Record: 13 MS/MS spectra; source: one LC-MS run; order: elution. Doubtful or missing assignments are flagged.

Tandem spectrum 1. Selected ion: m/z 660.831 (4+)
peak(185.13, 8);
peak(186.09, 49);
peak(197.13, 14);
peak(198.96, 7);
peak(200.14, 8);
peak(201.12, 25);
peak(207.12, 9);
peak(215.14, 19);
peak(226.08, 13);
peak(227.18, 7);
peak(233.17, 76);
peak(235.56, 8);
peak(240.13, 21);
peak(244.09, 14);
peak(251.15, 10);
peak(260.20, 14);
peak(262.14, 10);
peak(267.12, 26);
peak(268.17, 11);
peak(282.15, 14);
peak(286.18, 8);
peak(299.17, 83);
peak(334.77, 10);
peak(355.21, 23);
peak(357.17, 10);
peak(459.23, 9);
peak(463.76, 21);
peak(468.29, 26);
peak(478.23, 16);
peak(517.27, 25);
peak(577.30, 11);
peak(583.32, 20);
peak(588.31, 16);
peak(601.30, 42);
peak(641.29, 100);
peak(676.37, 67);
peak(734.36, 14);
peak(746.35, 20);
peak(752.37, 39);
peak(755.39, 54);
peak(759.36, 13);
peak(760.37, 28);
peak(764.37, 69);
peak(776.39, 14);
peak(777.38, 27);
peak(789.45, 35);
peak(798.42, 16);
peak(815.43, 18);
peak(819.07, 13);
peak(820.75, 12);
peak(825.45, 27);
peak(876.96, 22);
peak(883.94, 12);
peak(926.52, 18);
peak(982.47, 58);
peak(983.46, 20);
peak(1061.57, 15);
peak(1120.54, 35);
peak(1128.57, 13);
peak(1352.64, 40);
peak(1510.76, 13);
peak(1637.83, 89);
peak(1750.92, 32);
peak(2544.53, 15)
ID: NALSDGANM[+15.9949]LKPDELEHLVADMLK - high, 90%
Modified residues: oxidation on M9
Explained intensity: 34%
What each peak is: 260.20 is y(2), 577.30 is y(5), 676.37 is y(6), 789.45 is y(7), 926.52 is y(8), 463.76 is y(8)++, 755.39 is y(13)++, 1637.83 is y(14), 1750.92 is y(15), 752.37 is y(20)+++, 819.07 is y(22)+++, 186.09 is b(2), 299.17 is b(3), 282.15 is b(3)-NH3, 244.09 is int. DGA

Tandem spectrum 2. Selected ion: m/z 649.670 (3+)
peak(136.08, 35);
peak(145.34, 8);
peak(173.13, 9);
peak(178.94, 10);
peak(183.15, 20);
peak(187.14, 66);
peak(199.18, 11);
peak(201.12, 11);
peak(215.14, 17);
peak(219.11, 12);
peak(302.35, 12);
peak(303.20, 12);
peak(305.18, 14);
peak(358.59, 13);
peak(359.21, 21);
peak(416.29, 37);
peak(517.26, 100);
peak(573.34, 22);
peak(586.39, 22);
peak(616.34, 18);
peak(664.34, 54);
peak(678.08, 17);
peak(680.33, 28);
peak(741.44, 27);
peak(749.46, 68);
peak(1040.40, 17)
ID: IDYGFAEAMTVYGIIGVK - low, 60%
What each peak is: 303.20 is y(3), 416.29 is y(4), 586.39 is y(6), 749.46 is y(7), 201.12 is a(2), 136.08 is imm(Y)

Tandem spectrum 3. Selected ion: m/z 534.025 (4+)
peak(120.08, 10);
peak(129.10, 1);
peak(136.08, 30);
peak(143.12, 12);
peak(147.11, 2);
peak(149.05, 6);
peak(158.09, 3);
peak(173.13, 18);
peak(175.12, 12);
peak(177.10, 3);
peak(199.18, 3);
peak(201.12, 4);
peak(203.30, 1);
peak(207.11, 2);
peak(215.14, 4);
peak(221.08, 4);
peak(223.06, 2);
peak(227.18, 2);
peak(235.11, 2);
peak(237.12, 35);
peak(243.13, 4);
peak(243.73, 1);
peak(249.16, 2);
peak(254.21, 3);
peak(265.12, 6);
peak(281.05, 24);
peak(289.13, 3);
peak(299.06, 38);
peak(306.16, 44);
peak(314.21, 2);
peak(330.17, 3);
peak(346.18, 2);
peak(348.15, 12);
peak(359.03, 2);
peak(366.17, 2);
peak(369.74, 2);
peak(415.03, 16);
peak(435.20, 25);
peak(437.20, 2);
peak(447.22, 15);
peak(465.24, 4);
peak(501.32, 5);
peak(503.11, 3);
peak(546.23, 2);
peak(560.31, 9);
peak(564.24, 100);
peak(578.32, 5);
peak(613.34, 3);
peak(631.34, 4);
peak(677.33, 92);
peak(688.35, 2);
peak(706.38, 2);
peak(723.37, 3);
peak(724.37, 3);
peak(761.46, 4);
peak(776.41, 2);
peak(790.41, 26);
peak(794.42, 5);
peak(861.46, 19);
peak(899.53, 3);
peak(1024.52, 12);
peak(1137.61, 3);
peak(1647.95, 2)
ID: not identified
Part of the spectrum fits: TYTVIYALIEEMR/3 at m/z 534.61, with 175.12 is y(1), 265.12 is b(2), 306.16 is y(2), 366.17 is b(3), 435.20 is y(3), 465.24 is b(4), 564.24 is y(4), 578.32 is b(5), 677.33 is y(5), 790.41 is y(6), 861.46 is y(7), 1024.52 is y(8)

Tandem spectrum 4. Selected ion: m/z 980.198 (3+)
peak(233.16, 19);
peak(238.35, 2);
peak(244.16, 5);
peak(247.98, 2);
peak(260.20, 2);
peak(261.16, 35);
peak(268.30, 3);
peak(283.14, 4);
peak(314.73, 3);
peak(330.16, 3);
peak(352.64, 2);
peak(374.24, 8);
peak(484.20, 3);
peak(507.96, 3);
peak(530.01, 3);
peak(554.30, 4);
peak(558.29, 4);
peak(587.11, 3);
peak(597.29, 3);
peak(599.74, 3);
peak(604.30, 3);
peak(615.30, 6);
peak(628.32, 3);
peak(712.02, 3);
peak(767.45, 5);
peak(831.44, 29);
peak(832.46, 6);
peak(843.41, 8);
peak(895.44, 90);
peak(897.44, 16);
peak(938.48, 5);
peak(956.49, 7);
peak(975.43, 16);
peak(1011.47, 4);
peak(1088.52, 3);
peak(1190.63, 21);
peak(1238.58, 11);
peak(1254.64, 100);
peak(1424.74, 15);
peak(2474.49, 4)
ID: LFILGESLGGVESLVGIPALM[+15.9949]THAC[+57.0215]IPK - low, 60%
What each peak is: 244.16 is y(2), 1254.64 is y(11), 1424.74 is y(13), 261.16 is b(2), 374.24 is b(3), 1190.63 is y(11)-CH4SO, 233.16 is a(2)
Likely also present: GVETDLVEIPANWYLDDLPPM[+15.9949]M[+15.9949]FIK/3 at m/z 980.15, with 554.30 is y(4), 615.30 is b(6), 843.41 is b(8), 895.44 is y(7), 956.49 is b(9), 1238.58 is y(10)

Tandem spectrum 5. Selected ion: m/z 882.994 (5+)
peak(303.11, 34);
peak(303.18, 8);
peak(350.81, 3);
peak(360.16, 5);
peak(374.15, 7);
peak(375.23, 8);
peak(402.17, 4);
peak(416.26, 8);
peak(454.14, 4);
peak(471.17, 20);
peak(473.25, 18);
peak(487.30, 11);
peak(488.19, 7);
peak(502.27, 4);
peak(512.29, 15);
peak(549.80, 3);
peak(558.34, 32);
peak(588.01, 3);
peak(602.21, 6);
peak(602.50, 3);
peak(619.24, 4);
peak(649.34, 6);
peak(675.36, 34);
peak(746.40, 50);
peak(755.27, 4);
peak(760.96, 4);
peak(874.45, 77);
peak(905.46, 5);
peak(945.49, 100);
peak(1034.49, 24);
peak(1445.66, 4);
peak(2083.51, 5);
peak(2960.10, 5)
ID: MGNANMIDSMIHDGLWDAFNDYHM[+15.9949]GITADNVAQAYHISR - low, 45%; or MGNANMIDSM[+15.9949]IHDGLWDAFNDYHMGITADNVAQAYHISR - low, 45%
Same sequence; the site is what is uncertain.
What each peak is, taking the likeliest candidate: 375.23 is y(3), 512.29 is y(4), 675.36 is y(5), 746.40 is y(6), 874.45 is y(7), 945.49 is y(8), 473.25 is y(8)++, 303.11 is b(3), 374.15 is b(4), 488.19 is b(5), 619.24 is b(6), 471.17 is b(5)-NH3, 602.21 is b(6)-NH3

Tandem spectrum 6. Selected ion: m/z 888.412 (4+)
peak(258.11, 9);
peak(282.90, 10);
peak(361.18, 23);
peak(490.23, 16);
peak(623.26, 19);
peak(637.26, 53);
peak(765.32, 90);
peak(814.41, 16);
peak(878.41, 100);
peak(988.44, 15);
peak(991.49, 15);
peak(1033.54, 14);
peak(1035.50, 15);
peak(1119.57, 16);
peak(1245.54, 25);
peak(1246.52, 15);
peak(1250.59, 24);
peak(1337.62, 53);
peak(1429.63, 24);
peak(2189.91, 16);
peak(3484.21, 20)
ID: DNETFHLMEQLATQGAEANISMQLIQM[+15.9949]EGER - high, 90%
Modified residues: oxidation on M27
Explained intensity: 80%
What each peak is: 361.18 is y(3), 490.23 is y(4), 637.26 is y(5), 765.32 is y(6), 878.41 is y(7), 991.49 is y(8), 1250.59 is y(10), 1337.62 is y(11), 1245.54 is b(10), 623.26 is b(10)++, 1429.63 is b(12), 814.41 is y(7)-CH4SO, 258.11 is int. EQ

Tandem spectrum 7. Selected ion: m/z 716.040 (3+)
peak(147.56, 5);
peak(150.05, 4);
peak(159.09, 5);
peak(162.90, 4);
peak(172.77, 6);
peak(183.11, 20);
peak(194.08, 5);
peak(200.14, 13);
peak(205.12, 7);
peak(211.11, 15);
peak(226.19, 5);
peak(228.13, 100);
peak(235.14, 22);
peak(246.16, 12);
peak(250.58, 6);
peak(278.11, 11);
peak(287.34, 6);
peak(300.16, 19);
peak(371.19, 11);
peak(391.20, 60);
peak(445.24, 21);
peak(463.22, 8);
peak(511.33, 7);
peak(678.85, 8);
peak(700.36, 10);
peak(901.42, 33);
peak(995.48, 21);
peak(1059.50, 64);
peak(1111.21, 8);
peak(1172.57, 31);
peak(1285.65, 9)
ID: none found

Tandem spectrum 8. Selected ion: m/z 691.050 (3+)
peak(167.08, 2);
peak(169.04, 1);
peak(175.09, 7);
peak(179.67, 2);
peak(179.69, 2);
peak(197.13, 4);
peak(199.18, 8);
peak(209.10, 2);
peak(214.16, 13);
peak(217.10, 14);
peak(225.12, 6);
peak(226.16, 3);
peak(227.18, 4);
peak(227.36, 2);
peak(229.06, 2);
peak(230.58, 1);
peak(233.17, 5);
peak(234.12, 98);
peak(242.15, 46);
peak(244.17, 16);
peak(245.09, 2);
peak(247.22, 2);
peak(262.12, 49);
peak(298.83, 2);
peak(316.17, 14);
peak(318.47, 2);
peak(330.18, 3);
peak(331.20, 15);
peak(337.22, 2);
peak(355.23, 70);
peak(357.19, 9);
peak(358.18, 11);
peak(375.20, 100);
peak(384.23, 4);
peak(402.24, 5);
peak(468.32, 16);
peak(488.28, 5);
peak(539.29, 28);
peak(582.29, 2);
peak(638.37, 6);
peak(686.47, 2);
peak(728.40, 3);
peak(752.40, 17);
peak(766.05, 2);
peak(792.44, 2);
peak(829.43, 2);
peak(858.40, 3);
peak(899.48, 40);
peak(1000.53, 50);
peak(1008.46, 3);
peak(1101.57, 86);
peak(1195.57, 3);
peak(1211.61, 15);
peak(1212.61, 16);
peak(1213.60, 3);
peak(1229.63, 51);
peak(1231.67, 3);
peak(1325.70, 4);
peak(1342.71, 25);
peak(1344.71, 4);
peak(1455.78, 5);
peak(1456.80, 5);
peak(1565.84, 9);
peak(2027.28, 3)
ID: NFLLQILQTQFNAHASPK with an M+1 precursor - high, 90%
Modified residues: none
Explained intensity: 46%
What each peak is: 244.17 is y(2), 331.20 is y(3), 402.24 is y(4), 539.29 is y(5), 262.12 is b(2), 375.20 is b(3), 488.28 is b(4), 226.16 is y(2)-H2O, 384.23 is y(4)-H2O, 245.09 is b(2)-NH3, 357.19 is b(3)-H2O, 358.18 is b(3)-NH3, 234.12 is a(2), 355.23 is int. LLQ, 468.32 is int. LLQI

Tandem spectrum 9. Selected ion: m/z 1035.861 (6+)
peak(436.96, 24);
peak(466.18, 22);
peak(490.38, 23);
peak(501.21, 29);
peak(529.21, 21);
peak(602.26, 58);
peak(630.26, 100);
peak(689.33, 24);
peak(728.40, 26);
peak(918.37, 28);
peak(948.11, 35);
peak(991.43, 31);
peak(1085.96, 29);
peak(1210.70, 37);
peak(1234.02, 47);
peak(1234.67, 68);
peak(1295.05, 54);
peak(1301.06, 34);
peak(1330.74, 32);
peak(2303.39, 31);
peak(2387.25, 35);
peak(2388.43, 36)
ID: no peptide assigned

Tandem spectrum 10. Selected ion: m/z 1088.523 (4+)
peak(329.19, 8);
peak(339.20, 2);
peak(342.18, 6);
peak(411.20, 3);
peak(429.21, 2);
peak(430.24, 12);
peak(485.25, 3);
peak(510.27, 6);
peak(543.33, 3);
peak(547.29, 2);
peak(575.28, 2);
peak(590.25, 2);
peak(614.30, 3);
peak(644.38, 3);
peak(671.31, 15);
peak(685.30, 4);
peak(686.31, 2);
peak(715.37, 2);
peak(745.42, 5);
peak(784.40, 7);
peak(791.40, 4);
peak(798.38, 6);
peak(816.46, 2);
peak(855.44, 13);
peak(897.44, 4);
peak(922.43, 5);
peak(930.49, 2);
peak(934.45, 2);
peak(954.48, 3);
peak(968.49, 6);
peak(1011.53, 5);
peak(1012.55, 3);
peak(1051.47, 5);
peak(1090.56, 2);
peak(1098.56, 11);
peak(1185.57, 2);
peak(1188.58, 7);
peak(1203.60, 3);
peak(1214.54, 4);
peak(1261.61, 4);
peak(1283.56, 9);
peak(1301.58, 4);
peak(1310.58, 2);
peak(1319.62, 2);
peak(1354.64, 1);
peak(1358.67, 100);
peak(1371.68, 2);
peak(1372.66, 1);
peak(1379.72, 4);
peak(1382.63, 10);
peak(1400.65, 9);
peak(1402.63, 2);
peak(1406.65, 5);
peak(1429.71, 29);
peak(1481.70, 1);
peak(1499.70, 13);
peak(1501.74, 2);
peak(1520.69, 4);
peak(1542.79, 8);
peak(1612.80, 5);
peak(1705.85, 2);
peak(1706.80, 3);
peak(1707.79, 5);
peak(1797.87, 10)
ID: KLEEYGAMEYSVVINASASDSAAMQYLAPYSGVAIGEYFR - very high, 99%
Modified residues: none
Explained intensity: 71%
What each peak is: 485.25 is y(3), 614.30 is y(4), 671.31 is y(5), 784.40 is y(6), 855.44 is y(7), 1011.53 is y(9), 1098.56 is y(10), 1261.61 is y(11), 1358.67 is y(12), 1429.71 is y(13), 715.37 is y(13)++, 1542.79 is y(14), 1705.85 is y(15), 791.40 is b(7), 922.43 is b(8), 1051.47 is b(9), 1214.54 is b(10), 1301.58 is b(11), 1400.65 is b(12), 1499.70 is b(13), 1612.80 is b(14), 1797.87 is b(16), 1706.80 is y(32)-NH3++, 1283.56 is b(11)-H2O, 1382.63 is b(12)-H2O, 1481.70 is b(13)-H2O, 798.38 is b(14)-NH3++, 934.45 is b(17)-NH3++, 575.28 is int. PYSGVA

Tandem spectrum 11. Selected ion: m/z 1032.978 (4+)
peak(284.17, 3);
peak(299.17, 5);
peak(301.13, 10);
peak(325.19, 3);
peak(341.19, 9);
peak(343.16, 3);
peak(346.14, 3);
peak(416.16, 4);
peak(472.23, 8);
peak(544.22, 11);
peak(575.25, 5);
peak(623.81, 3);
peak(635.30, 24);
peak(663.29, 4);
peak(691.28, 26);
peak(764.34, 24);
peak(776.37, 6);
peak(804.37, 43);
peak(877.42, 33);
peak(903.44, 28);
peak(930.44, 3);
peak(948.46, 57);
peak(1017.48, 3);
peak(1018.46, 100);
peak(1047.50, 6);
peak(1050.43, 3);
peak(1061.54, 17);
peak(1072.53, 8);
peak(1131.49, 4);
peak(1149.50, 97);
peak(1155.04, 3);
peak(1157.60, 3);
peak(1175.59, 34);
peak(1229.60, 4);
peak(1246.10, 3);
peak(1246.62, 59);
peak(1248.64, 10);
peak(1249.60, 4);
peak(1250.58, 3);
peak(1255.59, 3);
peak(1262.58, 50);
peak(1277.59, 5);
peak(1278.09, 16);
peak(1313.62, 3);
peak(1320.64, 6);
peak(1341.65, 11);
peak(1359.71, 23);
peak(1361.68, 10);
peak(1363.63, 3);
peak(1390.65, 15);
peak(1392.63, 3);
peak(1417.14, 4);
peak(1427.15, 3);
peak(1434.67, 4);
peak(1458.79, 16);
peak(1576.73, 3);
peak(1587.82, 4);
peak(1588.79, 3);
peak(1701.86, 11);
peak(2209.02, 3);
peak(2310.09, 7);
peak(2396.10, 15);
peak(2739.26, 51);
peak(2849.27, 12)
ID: YHDQFIVDMIQGGAGTSTNM[+15.9949]NMNEVIANLALEYMGHK - low, 55%; or YHDQFIVDMIQGGAGTSTNMNM[+15.9949]NEVIANLALEYMGHK - low, 45%
Same sequence; the site is what is uncertain.
What each peak is, taking the likeliest candidate: 284.17 is y(2), 341.19 is y(3), 472.23 is y(4), 635.30 is y(5), 764.34 is y(6), 877.42 is y(7), 948.46 is y(8), 1061.54 is y(9), 1175.59 is y(10), 1246.62 is y(11), 623.81 is y(11)++, 1359.71 is y(12), 1458.79 is y(13), 1587.82 is y(14), 1701.86 is y(15), 1047.50 is y(18)++, 1155.04 is y(20)++, 2396.10 is y(21), 1277.59 is y(23)++, 2739.26 is y(26), 301.13 is b(2), 416.16 is b(3), 544.22 is b(4), 691.28 is b(5), 346.14 is b(5)++, 804.37 is b(6), 903.44 is b(7), 1018.46 is b(8), 1149.50 is b(9), 575.25 is b(9)++, 1262.58 is b(10), 1390.65 is b(11), 930.44 is y(8)-H2O, 1229.60 is y(11)-NH3, 2849.27 is y(27)-H2O, 1131.49 is b(9)-H2O, 663.29 is a(5), 776.37 is a(6), 299.17 is int. IQG, 343.16 is int. NEV, 1278.09 is y(23)++ isotope

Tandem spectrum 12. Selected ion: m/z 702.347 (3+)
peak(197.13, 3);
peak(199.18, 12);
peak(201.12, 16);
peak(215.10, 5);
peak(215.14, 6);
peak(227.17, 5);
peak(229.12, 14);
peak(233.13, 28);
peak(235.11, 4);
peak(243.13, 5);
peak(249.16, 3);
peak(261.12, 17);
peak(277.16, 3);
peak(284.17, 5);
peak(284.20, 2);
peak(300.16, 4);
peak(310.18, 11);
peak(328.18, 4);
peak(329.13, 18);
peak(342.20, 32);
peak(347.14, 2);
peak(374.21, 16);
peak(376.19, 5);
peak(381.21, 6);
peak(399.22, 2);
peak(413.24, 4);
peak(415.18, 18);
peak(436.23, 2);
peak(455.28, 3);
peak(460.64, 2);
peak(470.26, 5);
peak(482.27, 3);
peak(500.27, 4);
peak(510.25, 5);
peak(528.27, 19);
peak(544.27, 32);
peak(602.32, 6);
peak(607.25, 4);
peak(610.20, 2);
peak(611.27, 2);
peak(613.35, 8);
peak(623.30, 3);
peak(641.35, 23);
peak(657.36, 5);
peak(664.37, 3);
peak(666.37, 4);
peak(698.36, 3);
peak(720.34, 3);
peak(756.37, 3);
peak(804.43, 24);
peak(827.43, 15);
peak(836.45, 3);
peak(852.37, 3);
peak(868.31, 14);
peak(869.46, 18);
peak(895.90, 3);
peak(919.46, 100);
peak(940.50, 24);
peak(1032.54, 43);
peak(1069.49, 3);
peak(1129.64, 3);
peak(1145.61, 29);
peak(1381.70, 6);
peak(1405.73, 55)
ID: LDADIIEAIEENENFEIK - low, 45%
What each peak is: 229.12 is b(2), 300.16 is b(3), 415.18 is b(4), 528.27 is b(5), 641.35 is b(6), 510.25 is b(5)-H2O, 201.12 is a(2), 500.27 is a(5), 613.35 is a(6)
Likely also present: LGEDIILDAIC[+57.0215]SVPYLIDFIYAYK/4 at m/z 701.87, with 310.18 is y(2), 381.21 is y(3), 544.27 is y(4), 657.36 is y(5), 804.43 is y(6), 869.46 is b(8), 919.46 is y(7), 940.50 is b(9), 1032.54 is y(8), 1405.73 is y(11)

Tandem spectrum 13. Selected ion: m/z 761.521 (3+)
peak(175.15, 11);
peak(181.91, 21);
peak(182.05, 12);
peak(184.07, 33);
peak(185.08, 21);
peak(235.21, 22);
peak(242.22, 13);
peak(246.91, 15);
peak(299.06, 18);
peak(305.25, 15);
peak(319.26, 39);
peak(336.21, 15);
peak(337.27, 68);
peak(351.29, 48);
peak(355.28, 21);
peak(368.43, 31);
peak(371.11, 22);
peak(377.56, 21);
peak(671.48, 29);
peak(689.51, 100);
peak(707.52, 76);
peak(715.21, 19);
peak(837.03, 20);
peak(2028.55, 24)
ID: no confident match

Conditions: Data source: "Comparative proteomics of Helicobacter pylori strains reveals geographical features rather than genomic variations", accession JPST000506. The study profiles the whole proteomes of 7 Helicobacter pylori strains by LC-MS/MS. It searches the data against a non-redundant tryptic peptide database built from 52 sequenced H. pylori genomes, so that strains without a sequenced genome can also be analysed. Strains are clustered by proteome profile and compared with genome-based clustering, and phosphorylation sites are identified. enzyme=trypsin.